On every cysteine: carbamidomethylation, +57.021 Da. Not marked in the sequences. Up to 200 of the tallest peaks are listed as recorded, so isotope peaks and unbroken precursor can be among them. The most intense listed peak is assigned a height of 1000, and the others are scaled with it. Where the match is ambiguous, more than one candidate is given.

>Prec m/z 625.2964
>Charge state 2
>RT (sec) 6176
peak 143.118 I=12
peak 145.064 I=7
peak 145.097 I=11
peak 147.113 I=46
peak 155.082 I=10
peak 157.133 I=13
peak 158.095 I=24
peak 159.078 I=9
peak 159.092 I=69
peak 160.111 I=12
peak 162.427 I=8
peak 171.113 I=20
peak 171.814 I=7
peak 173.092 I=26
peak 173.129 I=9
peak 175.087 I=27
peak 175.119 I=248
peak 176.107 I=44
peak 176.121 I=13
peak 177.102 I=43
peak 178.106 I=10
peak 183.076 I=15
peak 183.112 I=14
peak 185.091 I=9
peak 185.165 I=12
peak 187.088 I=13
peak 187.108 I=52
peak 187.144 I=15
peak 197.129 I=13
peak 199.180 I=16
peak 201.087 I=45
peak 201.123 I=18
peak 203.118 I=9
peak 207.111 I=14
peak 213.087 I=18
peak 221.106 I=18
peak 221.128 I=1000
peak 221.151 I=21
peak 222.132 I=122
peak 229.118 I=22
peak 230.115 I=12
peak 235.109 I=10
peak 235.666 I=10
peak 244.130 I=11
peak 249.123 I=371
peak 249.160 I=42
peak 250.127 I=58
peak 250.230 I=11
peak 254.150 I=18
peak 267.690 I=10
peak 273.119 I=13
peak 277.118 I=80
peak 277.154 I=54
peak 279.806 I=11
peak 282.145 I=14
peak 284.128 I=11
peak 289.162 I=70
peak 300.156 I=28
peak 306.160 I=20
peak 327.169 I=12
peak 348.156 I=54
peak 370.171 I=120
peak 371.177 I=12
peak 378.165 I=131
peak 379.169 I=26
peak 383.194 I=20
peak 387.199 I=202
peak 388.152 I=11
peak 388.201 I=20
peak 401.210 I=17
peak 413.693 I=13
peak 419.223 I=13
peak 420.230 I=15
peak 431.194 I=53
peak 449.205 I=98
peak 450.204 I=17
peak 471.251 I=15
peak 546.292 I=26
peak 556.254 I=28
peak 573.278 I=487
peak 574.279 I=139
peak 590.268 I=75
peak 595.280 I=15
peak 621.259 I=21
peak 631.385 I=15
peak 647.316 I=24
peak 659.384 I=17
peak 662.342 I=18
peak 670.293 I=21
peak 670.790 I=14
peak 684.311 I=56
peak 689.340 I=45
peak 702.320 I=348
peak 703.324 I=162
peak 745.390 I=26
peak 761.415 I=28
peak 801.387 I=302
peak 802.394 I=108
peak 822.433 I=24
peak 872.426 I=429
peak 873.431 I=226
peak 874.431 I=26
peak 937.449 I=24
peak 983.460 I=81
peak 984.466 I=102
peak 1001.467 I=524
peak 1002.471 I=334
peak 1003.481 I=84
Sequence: TFEAVEWPDR
How sure: almost certain
Molecular formula: C57H80N14O18
Theoretical neutral mass: 1248.5775 Da
Intensity explained: 82%
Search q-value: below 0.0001
From protein: Uncharacterized protein (B9G79_12915, A0A1Z3NA96)
Neutral mass: 1248.578 Da
Order taken from the database: T1-F2, P8-D9
Fragment ions: 175.119 -> y1 +R | 387.199 -> y3 +PD | 573.278 -> y4 +W | 702.320 -> y5 +E | 801.387 -> y6 +V | 872.426 -> y7 +A | 1001.467 -> y8 +E | 249.123 -> b2 +TF | 378.165 -> b3 +E | 449.205 -> b4 +A | 158.095 -> y1-NH3 | 273.119 -> y2-NH3 | 370.171 -> y3-NH3 | 556.254 -> y4-NH3 | 684.311 -> y5-H2O | 983.460 -> y8-H2O | 431.194 -> b4-H2O | 221.128 -> a2 | 143.118 -> int AV-CO | 171.113 -> int AV | 173.092 -> int EA-CO | 183.076 -> int EA-H2O | 185.091 -> int PD-CO | 201.087 -> int EA | 201.123 -> int VE-CO | 213.087 -> int PD | 229.118 -> int VE | 277.118 -> int FE | 282.145 -> int EAV-H2O | 300.156 -> int EAV | 348.156 -> int FEA | 159.092 -> imm(W) | 176.121 -> y1 13C | 222.132 -> a2 13C | 250.127 -> b2 13C | 371.177 -> y3-NH3 13C | 379.169 -> b3 13C | 388.201 -> y3 13C | 450.204 -> b4 13C | 574.279 -> y4 13C | 703.324 -> y5 13C | 802.394 -> y6 13C | 873.431 -> y7 13C | 874.431 -> y7 13C2 | 1002.471 -> y8 13C | 1003.481 -> y8 13C2

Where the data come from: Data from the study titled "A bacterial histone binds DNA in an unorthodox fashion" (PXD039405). The sample: organism: Bdellovibrio bacteriovorus; material: cells; extract: whole cell extract; method: Q Exactive, HCD, 120 min gradient. Digestion protease: trypsin. Dissociation method: HCD.